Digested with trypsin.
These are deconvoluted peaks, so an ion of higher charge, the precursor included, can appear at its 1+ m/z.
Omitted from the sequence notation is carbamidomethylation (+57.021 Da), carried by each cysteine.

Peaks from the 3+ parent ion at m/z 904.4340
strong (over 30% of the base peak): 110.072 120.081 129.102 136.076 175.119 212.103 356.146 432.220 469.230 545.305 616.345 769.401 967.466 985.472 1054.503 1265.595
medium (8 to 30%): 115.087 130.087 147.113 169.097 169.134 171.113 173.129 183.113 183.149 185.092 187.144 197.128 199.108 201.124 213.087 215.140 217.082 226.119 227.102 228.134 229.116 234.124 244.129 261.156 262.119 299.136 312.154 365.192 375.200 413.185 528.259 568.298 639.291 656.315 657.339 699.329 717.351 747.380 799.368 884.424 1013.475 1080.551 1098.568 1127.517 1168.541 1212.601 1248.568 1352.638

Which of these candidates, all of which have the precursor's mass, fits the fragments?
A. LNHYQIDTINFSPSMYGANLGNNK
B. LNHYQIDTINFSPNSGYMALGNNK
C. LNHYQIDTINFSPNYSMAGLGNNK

B: LNHYQIDTINFSPNSGYMALGNNK. Matching the b and y ions to the spectrum gives 17 for A, 21 for B and 18 for C.

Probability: 99%
Explained peaks: 110.072 = imm. H, 120.081 = imm. F, 129.102 = y1-H2O, 130.087 = y1-NH3, 136.076 = imm. Y, 147.113 = y1, 171.113 = internal-LG, 185.092 = internal-SP, 187.144 = internal-TI-CO, 197.128 = internal-TI-H2O, 201.124 = internal-ID-CO, 212.103 = internal-PN, 215.140 = internal-TI, 217.082 = internal-DT, 228.134 = b2, 229.116 = internal-ID, 234.124 = internal-NF-CO, 244.129 = y2-NH3, 261.156 = y2, 262.119 = internal-NF, 299.136 = internal-SPN, 365.192 = b3, 375.200 = y3, 432.220 = y4, 528.259 = b4, 545.305 = y5, 616.345 = y6, 639.291 = b5-NH3, 656.315 = b5, 747.380 = y7, 769.401 = b6, 884.424 = b7, 967.466 = y9, 985.472 = b8, 1054.503 = y10, 1080.551 = b9-H2O, 1098.568 = b9, 1168.541 = y11, 1212.601 = b10, 1248.568 = y12-NH3, 1265.595 = y12, 1352.638 = y13